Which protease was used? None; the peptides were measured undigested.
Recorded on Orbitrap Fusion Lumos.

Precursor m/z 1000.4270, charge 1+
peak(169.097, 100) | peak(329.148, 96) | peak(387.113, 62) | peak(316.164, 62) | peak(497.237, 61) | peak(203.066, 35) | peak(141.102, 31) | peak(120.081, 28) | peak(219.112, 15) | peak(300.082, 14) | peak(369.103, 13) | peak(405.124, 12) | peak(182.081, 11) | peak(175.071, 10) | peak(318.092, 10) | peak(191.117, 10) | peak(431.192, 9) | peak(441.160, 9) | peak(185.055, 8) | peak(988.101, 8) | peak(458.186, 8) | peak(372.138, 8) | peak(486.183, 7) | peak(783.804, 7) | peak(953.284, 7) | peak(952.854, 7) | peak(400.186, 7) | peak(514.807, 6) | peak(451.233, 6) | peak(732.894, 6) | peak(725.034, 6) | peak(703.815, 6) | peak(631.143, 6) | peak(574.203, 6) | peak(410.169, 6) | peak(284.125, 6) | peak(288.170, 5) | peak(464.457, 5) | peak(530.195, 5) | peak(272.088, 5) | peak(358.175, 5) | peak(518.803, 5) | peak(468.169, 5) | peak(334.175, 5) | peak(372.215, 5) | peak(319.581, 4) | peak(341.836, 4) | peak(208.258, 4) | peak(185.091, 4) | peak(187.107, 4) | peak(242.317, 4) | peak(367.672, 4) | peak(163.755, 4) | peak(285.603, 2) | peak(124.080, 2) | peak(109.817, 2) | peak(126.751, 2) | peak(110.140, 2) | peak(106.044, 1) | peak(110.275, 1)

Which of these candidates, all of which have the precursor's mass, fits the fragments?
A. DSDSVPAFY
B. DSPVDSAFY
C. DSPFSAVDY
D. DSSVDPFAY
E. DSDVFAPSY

A, i.e. DSDSVPAFY. How many b and y ions match? 7 for A, 4 for B, 2 for C, 4 for D and 3 for E.

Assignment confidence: 99%
Annotation: {"immonium F": 120.081, "int(PA-CO)": 141.102, "int(PA)": 169.097, "a2": 175.071, "y1": 182.081, "int(SV)": 187.107, "int(AF-CO)": 191.117, "b2": 203.066, "int(AF)": 219.112, "int(PAF)": 316.164, "b3": 318.092, "y2": 329.148, "b4-H2O": 387.113, "y3": 400.186, "b4": 405.124, "b5-H2O": 486.183, "y4": 497.237}